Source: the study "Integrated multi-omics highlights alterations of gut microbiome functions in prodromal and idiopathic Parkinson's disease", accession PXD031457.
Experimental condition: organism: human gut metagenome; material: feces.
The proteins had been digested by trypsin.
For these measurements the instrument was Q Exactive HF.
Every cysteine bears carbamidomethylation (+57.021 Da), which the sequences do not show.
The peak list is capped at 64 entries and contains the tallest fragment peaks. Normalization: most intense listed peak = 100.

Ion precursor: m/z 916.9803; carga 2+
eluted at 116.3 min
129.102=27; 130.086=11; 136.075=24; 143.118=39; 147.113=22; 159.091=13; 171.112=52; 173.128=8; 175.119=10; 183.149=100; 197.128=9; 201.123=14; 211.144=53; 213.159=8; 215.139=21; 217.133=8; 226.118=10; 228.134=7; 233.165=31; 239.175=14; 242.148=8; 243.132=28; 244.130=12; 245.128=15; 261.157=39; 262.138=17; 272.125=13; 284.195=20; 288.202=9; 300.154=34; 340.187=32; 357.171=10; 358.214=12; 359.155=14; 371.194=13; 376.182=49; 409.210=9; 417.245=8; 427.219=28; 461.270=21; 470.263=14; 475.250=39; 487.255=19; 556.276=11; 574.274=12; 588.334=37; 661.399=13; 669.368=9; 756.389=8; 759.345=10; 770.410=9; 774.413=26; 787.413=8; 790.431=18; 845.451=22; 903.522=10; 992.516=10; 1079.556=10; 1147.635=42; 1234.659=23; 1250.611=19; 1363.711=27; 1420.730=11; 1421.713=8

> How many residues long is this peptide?
Residue count: 17.

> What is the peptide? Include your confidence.
AVIEGLGNSFAWLVNDK, firm

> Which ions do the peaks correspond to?
129.102 (y1-H2O), 130.086 (y1-NH3), 143.118 (a2), 147.113 (y1), 159.091 (imm(W)), 171.112 (b2), 228.134 (internal-GLG), 244.130 (y2-H2O), 262.138 (y2), 284.195 (b3), 300.154 (internal-IEG), 359.155 (y3-NH3), 376.182 (y3), 470.263 (b5), 475.250 (y4), 588.334 (y5), 774.413 (y6), 845.451 (y7), 992.516 (y8), 1079.556 (y9), 1250.611 (y11), 1363.711 (y12), 1420.730 (y13)